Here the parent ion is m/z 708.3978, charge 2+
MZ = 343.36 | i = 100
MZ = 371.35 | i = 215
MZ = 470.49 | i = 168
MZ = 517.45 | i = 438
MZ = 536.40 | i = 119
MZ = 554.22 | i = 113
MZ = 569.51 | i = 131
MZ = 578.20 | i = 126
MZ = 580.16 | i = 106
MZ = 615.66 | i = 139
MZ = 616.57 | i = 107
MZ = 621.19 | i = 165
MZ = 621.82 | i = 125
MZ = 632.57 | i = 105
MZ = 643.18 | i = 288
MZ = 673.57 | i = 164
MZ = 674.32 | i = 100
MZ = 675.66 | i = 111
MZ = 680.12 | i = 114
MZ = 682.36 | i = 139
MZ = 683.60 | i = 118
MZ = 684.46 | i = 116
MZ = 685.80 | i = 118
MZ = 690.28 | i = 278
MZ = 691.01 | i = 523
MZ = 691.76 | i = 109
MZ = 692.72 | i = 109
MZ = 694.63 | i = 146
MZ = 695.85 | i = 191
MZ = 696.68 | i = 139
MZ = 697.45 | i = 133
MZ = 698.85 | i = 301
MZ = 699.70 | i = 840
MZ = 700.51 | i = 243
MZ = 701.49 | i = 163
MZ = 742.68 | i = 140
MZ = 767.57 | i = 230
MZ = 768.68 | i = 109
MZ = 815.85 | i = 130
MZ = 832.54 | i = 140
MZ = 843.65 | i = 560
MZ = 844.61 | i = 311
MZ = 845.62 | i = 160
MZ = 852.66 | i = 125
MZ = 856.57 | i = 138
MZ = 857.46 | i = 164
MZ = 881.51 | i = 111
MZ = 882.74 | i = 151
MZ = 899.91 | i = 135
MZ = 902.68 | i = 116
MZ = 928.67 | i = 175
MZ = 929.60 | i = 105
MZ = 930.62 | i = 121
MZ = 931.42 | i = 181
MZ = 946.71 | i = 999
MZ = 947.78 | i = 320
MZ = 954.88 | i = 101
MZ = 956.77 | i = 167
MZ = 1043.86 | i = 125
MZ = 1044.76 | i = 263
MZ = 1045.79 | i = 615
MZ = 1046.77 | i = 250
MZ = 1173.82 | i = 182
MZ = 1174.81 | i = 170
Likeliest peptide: VSALVNDTVGTLAR (near certain, 99%)
Modified residues: none
Monoisotopic mass: 1414.7780 Da
Error: +2.2 ppm
Intensity explained: 37%
Bond coverage: 7 of 13
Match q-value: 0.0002
Measured neutral mass: 1414.781 Da
Residues the ladder does not order: V1-S2, D7-V9, T11-R14
Matched peaks:
MZ = 343.36 | i = 100 | id = a4
MZ = 371.35 | i = 215 | id = b4
MZ = 470.49 | i = 168 | id = b5
MZ = 517.45 | i = 438 | id = y5
MZ = 536.40 | i = 119 | id = ?
MZ = 554.22 | i = 113 | id = ?
MZ = 569.51 | i = 131 | id = ?
MZ = 578.20 | i = 126 | id = ?
MZ = 580.16 | i = 106 | id = y11++
MZ = 615.66 | i = 139 | id = y12++
MZ = 616.57 | i = 107 | id = ?
MZ = 621.19 | i = 165 | id = ?
MZ = 621.82 | i = 125 | id = ?
MZ = 632.57 | i = 105 | id = ?
MZ = 643.18 | i = 288 | id = ?
MZ = 673.57 | i = 164 | id = ?
MZ = 674.32 | i = 100 | id = ?
MZ = 675.66 | i = 111 | id = ?
MZ = 680.12 | i = 114 | id = ?
MZ = 682.36 | i = 139 | id = ?
MZ = 683.60 | i = 118 | id = ?
MZ = 684.46 | i = 116 | id = ?
MZ = 685.80 | i = 118 | id = ?
MZ = 690.28 | i = 278 | id = ?
MZ = 691.01 | i = 523 | id = ?
MZ = 691.76 | i = 109 | id = ?
MZ = 692.72 | i = 109 | id = ?
MZ = 694.63 | i = 146 | id = ?
MZ = 695.85 | i = 191 | id = ?
MZ = 696.68 | i = 139 | id = ?
MZ = 697.45 | i = 133 | id = ?
MZ = 698.85 | i = 301 | id = ?
MZ = 699.70 | i = 840 | id = prec-H2O++
MZ = 700.51 | i = 243 | id = ?
MZ = 701.49 | i = 163 | id = ?
MZ = 742.68 | i = 140 | id = ?
MZ = 767.57 | i = 230 | id = ?
MZ = 768.68 | i = 109 | id = ?
MZ = 815.85 | i = 130 | id = ?
MZ = 832.54 | i = 140 | id = y8
MZ = 843.65 | i = 560 | id = ?
MZ = 844.61 | i = 311 | id = ?
MZ = 845.62 | i = 160 | id = ?
MZ = 852.66 | i = 125 | id = ?
MZ = 856.57 | i = 138 | id = ?
MZ = 857.46 | i = 164 | id = ?
MZ = 881.51 | i = 111 | id = ?
MZ = 882.74 | i = 151 | id = b9-NH3
MZ = 899.91 | i = 135 | id = ?
MZ = 902.68 | i = 116 | id = ?
MZ = 928.67 | i = 175 | id = y9-H2O or a10
MZ = 929.60 | i = 105 | id = ?
MZ = 930.62 | i = 121 | id = ?
MZ = 931.42 | i = 181 | id = ?
MZ = 946.71 | i = 999 | id = y9
MZ = 947.78 | i = 320 | id = y9 isotope
MZ = 954.88 | i = 101 | id = ?
MZ = 956.77 | i = 167 | id = b10
MZ = 1043.86 | i = 125 | id = ?
MZ = 1044.76 | i = 263 | id = ?
MZ = 1045.79 | i = 615 | id = y10
MZ = 1046.77 | i = 250 | id = y10 isotope
MZ = 1173.82 | i = 182 | id = ?
MZ = 1174.81 | i = 170 | id = ?

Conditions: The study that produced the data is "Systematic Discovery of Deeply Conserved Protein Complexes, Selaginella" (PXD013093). Species of origin: Selaginella moellendorffii. Conditions of this sample: run type: fraction series; material: green tissue; extract: native protein extract, size exclusion chromatography; fraction: SEC fraction 12. The digestion used trypsin. Instrument: Orbitrap Fusion Lumos. Fragment m/z values are accurate only to about 0.5.